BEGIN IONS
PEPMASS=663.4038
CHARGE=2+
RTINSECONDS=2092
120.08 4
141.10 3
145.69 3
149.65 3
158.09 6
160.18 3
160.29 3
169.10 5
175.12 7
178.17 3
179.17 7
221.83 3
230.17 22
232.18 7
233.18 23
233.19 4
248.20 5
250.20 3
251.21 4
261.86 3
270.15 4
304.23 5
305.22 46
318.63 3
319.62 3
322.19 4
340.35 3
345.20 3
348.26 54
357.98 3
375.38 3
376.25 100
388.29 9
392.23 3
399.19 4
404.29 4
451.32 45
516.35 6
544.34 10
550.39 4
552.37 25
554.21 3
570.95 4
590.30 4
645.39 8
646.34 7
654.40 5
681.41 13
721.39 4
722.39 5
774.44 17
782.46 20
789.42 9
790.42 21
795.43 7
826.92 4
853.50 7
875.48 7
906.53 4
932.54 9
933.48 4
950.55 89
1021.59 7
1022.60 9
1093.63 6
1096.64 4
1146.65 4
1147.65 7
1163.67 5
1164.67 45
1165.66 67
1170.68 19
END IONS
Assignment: [TMTpro]-APATETK[TMTpro] [near certain, 99%]
Chemical formula: C46[13C]14H102N10[15N]4O18
Calculated monoisotopic mass: 1324.7848 Da
Error: +6.2 ppm
Matched intensity: 54%
Species: Mus musculus
Neutral mass: 1324.793 Da
Order taken from the database: none
Annotation: 451.32 y1; 552.37 y2; 681.41 y3; 782.46 y4; 853.50 y5; 950.55 y6; 376.25 b1; 544.34 b3; 645.39 b4; 774.44 b5; 875.48 b6; 932.54 y6-H2O; 348.26 a1; 516.35 a3; 654.40 parent-H2O²⁺; 141.10 internal PA-CO; 169.10 internal PA; 270.15 internal PAT; 399.19 internal PATE; 305.22 whole tag

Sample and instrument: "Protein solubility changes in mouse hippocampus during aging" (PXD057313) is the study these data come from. The sample analysed here came from Mus musculus. Experimental condition: run type: fraction series; material: hippocampus; fraction: 40. Proteins were digested with trypsin. Mass spectrometer: Orbitrap Exploris 480. Fragmentation method: HCD.